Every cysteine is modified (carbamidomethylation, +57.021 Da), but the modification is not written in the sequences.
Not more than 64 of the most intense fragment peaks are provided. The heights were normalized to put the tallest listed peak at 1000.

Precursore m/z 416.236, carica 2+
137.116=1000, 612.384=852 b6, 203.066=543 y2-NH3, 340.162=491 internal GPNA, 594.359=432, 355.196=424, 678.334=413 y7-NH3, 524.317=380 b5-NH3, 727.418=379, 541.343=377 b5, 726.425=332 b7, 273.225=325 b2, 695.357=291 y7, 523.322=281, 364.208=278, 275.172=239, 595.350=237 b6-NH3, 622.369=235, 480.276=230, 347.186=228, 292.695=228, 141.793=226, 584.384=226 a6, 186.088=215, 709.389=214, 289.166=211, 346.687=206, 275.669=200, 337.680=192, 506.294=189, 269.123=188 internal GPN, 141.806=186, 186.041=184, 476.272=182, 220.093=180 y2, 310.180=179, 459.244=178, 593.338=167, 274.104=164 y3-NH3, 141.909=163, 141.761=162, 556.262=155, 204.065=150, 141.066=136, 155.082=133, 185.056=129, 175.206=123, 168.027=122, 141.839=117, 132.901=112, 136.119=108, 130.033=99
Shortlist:
* K(+8)K(+8)GPNANS: confident
Mods: a heavy SILAC label on K1 and a heavy SILAC label on K2; Formula: C21[13C]12H58N8[15N]4O12; Calculated mass: 830.4581 Da; Bond coverage: 5 of 7; Protein: Ubiquitin-like FUBI-ribosomal protein eS30 fusion protein (FAU, P62861); Position in protein: 126-133; Protein's organism: Homo sapiens; Measured neutral mass: 830.457 Da; Order taken from the database: G3-N5

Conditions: The biological source of the sample is Homo sapiens. The study captures proteins bound to CGG repeat RNA inside cells to find regulators of repeat-associated non-AUG (RAN) translation in FXTAS. HEK293T cells were SILAC-labelled, with light cells expressing a PP7-tagged AUG-nLuc control RNA, medium cells a CGG100 repeat RNA and heavy cells a GGGGCC70 repeat RNA. Tagged RNAs were pulled down via FLAG-tagged PP7 coat protein under basal conditions or after thapsigargin-induced stress, in two independent experiments. Cleavage enzyme: trypsin. Tandem mass spectra were obtained on Orbitrap Fusion by means of HCD fragmentation.